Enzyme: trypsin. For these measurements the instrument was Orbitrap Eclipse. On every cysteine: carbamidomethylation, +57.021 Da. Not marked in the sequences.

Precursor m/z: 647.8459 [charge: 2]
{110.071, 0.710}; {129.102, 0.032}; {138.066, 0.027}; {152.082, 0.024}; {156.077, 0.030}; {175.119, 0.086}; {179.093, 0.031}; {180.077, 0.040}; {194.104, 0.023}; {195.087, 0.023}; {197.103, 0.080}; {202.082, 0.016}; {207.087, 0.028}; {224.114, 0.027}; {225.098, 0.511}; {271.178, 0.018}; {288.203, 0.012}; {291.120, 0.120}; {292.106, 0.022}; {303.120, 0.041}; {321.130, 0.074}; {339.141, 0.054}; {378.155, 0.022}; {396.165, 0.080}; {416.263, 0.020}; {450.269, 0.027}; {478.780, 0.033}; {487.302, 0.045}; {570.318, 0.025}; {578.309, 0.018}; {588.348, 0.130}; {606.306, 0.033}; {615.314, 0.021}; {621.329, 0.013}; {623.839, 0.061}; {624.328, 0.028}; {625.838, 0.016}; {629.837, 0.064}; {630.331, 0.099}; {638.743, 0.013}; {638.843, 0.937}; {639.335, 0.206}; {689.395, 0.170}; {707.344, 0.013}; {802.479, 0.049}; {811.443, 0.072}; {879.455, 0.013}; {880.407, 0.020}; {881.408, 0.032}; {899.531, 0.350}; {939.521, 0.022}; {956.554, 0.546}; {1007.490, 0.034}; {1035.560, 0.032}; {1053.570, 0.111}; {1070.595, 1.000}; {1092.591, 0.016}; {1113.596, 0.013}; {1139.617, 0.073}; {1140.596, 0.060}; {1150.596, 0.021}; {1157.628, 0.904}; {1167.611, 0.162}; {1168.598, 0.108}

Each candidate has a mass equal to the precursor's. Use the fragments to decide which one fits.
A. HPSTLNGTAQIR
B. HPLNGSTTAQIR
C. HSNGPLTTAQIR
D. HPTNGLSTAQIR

C

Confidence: almost certain, 99%
Peak labels:
- immonium H, 110.07
- y1, 175.12
- a2, 197.10
- internal-SN, 202.08
- b2-H2O, 207.09
- b2, 225.10
- y2-NH3, 271.18
- y2, 288.20
- b3-H2O, 321.13
- b3, 339.14
- b4-H2O, 378.16
- b4, 396.17
- y3, 416.26
- y8^2, 450.27
- y9^2, 478.78
- y4, 487.30
- y11-H2O^2, 570.32
- a6, 578.31
- y5, 588.35
- b6, 606.31
- p-H2O^2, 638.84
- p-NH3^2, 639.34
- y6, 689.40
- b7, 707.34
- y7, 802.48
- y8, 899.53
- y9-NH3, 939.52
- y9, 956.55
- b10, 1007.49
- y10-NH3, 1053.57
- y10, 1070.60
- y11-H2O, 1139.62
- y11-NH3, 1140.60
- y11, 1157.63